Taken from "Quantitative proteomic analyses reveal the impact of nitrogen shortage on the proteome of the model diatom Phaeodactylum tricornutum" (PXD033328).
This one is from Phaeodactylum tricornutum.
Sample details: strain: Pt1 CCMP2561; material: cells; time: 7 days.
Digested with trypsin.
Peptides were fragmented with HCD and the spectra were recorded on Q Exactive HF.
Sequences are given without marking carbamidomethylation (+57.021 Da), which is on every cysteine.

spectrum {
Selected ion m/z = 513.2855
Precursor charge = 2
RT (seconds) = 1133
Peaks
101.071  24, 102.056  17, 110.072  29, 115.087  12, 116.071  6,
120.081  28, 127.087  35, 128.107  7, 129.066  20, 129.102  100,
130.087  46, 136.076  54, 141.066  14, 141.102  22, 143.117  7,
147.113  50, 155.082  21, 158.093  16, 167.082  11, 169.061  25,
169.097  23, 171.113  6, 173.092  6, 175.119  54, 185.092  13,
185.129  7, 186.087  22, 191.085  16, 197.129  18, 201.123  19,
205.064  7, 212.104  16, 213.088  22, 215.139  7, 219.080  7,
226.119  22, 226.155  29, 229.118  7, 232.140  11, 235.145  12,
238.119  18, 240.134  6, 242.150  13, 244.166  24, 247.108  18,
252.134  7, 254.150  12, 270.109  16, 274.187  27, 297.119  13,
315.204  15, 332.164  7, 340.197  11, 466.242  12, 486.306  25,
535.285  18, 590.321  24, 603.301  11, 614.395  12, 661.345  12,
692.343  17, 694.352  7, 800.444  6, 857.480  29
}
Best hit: APGSSLPTAPK (confidence 0.98)
Modifications: none; Theoretical neutral mass: 1024.5553 Da; Precursor mass error: +1.1 ppm; Explained intensity: 30%; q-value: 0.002; Taxon: Phaeodactylum tricornutum; Order not fixed by the main ion series: A1-P2, S4-T8
What each peak is: [(129.102, "y1-H2O"), (147.113, "y1"), (130.087, "y1-NH3"), (857.480, "y9"), (226.155, "y2-H2O"), (244.166, "y2"), (169.097, "b2"), (141.102, "a2"), (226.119, "b3"), (315.204, "y3"), (800.444, "y8")]